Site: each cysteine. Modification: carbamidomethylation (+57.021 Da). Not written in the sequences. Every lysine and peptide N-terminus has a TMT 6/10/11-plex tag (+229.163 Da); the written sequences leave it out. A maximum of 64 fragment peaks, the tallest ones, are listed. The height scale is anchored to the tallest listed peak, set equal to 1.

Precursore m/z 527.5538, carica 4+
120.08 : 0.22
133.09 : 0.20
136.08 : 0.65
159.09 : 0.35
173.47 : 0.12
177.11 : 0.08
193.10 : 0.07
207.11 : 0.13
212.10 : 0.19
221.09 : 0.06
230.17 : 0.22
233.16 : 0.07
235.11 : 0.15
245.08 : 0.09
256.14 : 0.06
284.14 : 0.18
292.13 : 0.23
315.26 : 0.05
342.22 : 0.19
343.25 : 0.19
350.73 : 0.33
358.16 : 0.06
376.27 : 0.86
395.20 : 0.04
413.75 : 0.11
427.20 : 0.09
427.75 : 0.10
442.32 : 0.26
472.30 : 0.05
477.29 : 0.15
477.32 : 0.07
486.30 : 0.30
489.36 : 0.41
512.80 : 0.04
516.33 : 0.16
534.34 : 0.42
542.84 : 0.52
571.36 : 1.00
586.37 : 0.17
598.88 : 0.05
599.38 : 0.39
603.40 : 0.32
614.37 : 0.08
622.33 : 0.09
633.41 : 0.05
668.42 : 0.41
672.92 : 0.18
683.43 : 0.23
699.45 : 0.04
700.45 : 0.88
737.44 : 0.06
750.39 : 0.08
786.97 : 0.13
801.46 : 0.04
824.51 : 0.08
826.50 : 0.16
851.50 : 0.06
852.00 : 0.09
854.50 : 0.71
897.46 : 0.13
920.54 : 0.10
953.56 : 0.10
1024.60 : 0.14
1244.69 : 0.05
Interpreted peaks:
imm(Y)	136.08
imm(W)	159.09
int YG-CO	193.10
int AY-CO	207.11
int PN	212.10
int YG	221.09
tag ion	230.17
int AY	235.11
int PW-CO	256.14
int PW	284.14
int AYG	292.13
a1	315.26
y4-NH3²⁺	342.22
b1	343.25
y4²⁺	350.73
y1	376.27
b2	442.32
y2	489.36
b3	571.36
y3-NH3	586.37
y3	603.40
b4	668.42
y4-NH3	683.43
y4	700.45
a5	826.50
b5	854.50
y6	920.54
b6	953.56
b7	1024.60
b9	1244.69
Potential peptides: {"IVEPWVAYGYPNLK": "99%"}
Modified residues: only the fixed ones | Molecular formula: C97[13C]8H157N19[15N]2O24 | Calculated monoisotopic mass: 2106.1919 Da | Error: -2.8 ppm | Cleavages seen: 13 of 13 | Protein match: 60S ribosomal protein l7-like protein (CTHT_0071220, G0SFL0) | Residues: 135-148 | Precursor neutral mass: 2106.186 Da | Stretches of unproven order: none

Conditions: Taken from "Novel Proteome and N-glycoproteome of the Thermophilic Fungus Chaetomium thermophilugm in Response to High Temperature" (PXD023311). Source organism: Thermochaetoides thermophila. Conditions of this sample: strain: CGMCC 3.17990; material: mycelium; medium: CCM medium; time: 3 days growth; temperature: 30, 50 and 55 °C mixed in one TMT set; fraction: 2. Peptides were produced with trypsin as the protease. Mass spectrometer: Q Exactive Plus. Fragmentation method: HCD.